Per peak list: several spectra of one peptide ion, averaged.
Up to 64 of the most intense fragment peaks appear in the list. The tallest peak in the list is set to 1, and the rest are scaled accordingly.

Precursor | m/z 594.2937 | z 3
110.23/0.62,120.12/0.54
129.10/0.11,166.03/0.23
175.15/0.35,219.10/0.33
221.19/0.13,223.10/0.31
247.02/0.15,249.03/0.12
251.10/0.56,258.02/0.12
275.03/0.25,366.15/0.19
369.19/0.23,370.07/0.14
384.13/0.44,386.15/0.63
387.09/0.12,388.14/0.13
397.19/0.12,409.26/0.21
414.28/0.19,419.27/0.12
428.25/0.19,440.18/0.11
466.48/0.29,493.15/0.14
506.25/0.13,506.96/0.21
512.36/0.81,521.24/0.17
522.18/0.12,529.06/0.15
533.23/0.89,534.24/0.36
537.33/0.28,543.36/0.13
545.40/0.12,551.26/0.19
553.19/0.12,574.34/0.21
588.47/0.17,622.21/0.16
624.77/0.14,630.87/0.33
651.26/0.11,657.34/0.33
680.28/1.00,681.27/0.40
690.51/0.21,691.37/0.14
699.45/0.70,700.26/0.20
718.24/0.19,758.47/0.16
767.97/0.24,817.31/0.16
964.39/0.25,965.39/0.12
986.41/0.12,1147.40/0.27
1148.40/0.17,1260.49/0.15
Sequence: FVHHLSENHFFPNR
How sure: 99%
Calculated monoisotopic mass: 1779.8594 Da; Species: Zea mays; Order not shown by the fragments: S6-N8, P12-N13
Explained peaks:
mz,ion
120.12,immonium F
175.15,y1
219.10,a2
247.02,b2
366.15,b3-18
384.13,b3
386.15,y3
387.09,y3 13C
409.26,y6^2
512.36,y12^3
521.24,b4
533.23,y4
534.24,y4 13C
545.40,y13^3
551.26,b9^2
574.34,y9^2
588.47,prec-18^3
624.77,b10^2
630.87,y10^2
680.28,y5
681.27,y5 13C
699.45,y11^2
767.97,y12^2
817.31,y6
964.39,b8
965.39,b8 13C
1147.40,y9
1148.40,y9 13C
1260.49,y10

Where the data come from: Sample origin: Zea mays. Fragmentation: HCD. Fragment m/z values are accurate only to about 0.5.